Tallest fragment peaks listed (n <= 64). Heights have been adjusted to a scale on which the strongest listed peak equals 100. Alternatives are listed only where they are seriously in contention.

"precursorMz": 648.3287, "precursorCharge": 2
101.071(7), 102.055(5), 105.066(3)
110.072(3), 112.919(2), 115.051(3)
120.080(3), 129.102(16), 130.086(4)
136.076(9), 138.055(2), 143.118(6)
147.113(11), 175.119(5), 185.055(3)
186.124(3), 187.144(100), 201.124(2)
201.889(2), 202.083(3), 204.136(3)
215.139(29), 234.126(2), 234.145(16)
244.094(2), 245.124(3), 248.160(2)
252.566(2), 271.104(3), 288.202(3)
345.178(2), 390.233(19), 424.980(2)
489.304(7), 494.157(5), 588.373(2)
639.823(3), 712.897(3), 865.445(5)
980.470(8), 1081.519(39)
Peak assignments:
147.113	y1 +K
234.145	y2 +S
390.233	y4 +GV
489.304	y5 +V
588.373	y6 +V
865.445	y8 +NM[Dioxidation]
980.470	y9 +D
1081.519	y10 +T
215.139	b2 +TL
129.102	y1-H2O
130.086	y1-NH3
187.144	a2
494.157	int TDNM[Dioxidation]
Proposed peptides: {"TLTDNM[Dioxidation]VVGVSK": "90%"}
Modifications: dioxidation on M6; Monoisotopic mass: 1294.6439 Da; Intensity explained: 74%; Precursor neutral mass: 1294.643 Da; Order not shown by the fragments: T1-L2, N5-M6, G9-V10

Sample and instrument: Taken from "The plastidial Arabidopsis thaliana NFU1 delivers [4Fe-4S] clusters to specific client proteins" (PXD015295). Taxon: Arabidopsis thaliana. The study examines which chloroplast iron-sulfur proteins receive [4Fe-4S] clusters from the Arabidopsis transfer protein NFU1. Conditions of this sample: material: seedlings; time: 14 days; extract: anti-GFP co-immunoprecipitate. Digestion protease: trypsin. Measured on Q Exactive. Fragment m/z values are singly charged equivalents where a charge could be assigned, and as recorded otherwise.